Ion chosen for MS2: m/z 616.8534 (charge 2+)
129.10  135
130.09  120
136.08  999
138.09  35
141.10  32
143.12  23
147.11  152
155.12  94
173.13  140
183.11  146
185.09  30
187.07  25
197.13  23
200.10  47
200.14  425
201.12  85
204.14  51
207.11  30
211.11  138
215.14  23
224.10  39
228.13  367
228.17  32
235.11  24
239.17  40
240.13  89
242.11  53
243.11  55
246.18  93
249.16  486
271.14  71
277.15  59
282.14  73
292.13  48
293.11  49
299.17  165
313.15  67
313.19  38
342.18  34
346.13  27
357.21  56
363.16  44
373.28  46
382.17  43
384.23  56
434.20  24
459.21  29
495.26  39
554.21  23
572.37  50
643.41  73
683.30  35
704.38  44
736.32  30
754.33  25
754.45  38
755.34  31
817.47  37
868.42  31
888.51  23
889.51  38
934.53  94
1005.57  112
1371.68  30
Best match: NLAYQAAQILK [0.99]
Modified residues: none
Formula: C56H93N15O16
Theoretical neutral mass: 1231.6925 Da
Error: -0.2 ppm
Bonds covered: 6 of 10
Measured neutral mass: 1231.692 Da
Order not shown by the fragments: N1-L2, Y4-Q5, A7-Q8
Peak assignments: 129.10 -> y1-H2O; 130.09 -> y1-NH3; 136.08 -> Imm-Y; 147.11 -> y1; 200.10 -> int QA; 200.14 -> a2; 207.11 -> int AY-CO; 211.11 -> b2-NH3; 228.13 -> b2; 235.11 -> int AY; 271.14 -> int QAA; 282.14 -> b3-NH3; 292.13 -> int YQ; 299.17 -> b3; 313.19 -> int AQI; 363.16 -> int AYQ; 373.28 -> y3; 384.23 -> int AAQI; 434.20 -> int AYQA; 572.37 -> y5; 643.41 -> y6; 754.45 -> y7-NH3; 934.53 -> y8; 1005.57 -> y9

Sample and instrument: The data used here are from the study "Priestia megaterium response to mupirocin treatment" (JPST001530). The sample was sourced from Priestia megaterium NBRC 15308 = ATCC 14581. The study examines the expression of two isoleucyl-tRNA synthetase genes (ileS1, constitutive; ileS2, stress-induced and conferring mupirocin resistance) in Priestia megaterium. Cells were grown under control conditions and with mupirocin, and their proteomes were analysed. Proteins were digested with trypsin. Instrument | Q Exactive.